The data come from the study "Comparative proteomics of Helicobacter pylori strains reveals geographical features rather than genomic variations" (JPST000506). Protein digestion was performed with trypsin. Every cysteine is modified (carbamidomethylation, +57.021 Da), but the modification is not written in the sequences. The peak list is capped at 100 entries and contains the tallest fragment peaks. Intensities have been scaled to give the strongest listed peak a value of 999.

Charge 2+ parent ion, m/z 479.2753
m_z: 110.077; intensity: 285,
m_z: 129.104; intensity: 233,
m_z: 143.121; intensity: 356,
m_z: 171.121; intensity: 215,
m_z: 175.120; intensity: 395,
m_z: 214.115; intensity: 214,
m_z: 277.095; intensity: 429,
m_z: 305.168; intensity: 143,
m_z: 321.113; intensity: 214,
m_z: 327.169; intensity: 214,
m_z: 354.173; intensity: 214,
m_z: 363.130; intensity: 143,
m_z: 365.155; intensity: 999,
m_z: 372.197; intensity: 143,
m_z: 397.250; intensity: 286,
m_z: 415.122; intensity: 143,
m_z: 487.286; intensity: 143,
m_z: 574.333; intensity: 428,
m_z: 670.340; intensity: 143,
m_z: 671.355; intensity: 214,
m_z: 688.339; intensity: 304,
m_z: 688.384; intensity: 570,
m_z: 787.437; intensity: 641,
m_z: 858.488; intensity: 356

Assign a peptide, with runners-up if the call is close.
VAVNSVNVR, probability 0.99

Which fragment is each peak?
[(175.120, "y1"), (574.333, "y5"), (688.384, "y6"), (787.437, "y7"), (858.488, "y8"), (671.355, "y6-NH3"), (143.121, "a2")]